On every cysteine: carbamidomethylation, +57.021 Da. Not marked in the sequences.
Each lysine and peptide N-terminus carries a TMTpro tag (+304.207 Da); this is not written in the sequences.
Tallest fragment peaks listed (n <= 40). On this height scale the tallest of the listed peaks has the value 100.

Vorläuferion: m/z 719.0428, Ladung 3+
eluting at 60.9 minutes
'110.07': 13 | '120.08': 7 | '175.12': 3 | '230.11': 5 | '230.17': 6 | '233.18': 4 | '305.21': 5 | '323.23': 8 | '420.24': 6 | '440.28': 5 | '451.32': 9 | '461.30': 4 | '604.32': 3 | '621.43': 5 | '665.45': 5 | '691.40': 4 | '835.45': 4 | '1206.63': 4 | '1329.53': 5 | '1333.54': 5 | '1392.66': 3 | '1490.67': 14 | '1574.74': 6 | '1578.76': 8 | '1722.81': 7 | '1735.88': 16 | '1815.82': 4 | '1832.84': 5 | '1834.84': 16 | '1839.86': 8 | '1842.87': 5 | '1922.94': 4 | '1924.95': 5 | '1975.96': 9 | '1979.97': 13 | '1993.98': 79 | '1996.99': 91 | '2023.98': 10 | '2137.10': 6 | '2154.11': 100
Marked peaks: 451.32 y1 | 665.45 y3 | 1206.63 y8 | 1735.88 y14 | 420.24 b1 | 835.45 b6 | 1490.67 b12 | 305.21 intact tag
Leading candidate: DGSLASNPYSGDLTK with a sodium ion in place of a proton (+21.982 Da) (unlocalised) - 40%

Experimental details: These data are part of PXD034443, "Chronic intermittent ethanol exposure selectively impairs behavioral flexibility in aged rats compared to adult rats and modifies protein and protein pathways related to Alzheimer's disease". The sample material stems from Rattus norvegicus. Conditions of this sample: material: hippocampus; time: aged (70 weeks old at start); tmt mix: ethanol gavage and water gavage rats; fraction: 22. The protease here was trypsin. The peptides were measured on Q Exactive HF.